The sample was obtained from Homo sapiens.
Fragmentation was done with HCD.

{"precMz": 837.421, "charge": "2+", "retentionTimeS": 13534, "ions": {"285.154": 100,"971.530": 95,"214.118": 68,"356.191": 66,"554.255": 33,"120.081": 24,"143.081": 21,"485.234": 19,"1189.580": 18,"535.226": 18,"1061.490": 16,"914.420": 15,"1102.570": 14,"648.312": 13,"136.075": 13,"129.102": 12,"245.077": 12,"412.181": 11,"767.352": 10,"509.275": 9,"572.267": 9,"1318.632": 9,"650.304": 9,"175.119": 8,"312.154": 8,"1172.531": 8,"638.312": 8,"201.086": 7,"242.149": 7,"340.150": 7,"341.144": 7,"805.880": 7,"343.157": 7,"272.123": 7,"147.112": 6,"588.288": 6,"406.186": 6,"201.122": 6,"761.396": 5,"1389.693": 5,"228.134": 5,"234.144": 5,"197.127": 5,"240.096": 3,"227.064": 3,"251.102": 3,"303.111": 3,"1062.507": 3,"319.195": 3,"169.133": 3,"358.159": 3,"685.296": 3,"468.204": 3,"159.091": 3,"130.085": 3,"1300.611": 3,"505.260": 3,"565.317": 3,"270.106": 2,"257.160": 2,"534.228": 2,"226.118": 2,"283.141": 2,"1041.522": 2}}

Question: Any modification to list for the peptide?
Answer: Yes, the peptide has carbamylation on the N-terminus and carbamidomethylation on C13.

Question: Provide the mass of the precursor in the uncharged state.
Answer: 1672.827 Da = 2 × (m/z − 1.00728).

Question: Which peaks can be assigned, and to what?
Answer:
| m/z | ion |
|---|---|
| 143.081 | b1 |
| 175.119 | y1 |
| 201.086 | AE internal |
| 214.118 | b2 |
| 257.160 | a3 |
| 272.123 | AAE internal |
| 285.154 | b3 |
| 343.157 | AAAE internal |
| 356.191 | b4 |
| 406.186 | y3 |
| 485.234 | b5 |
| 535.226 | y4 |
| 554.255 | b6-H2O |
| 572.267 | b6 |
| 648.312 | y5 |
| 685.296 | b7-H2O |
| 761.396 | y6 |
| 971.530 | y8 |
| 1102.570 | y9 |
| 1318.632 | y11 |
| 1389.693 | y12 |

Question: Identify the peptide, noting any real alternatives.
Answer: [Carbamyl]-VAAAESMPLLLEC[Carbamidomethyl]AR - confident, 99%

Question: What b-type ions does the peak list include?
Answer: b1, b2, b3, b4, b5 and b6.

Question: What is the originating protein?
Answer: Importin-5 (IPO5, O00410), residues 721 to 735.

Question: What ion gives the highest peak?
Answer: The signal at m/z 285.154 is annotated b3: the first 3 residues (VAA), charge 1+.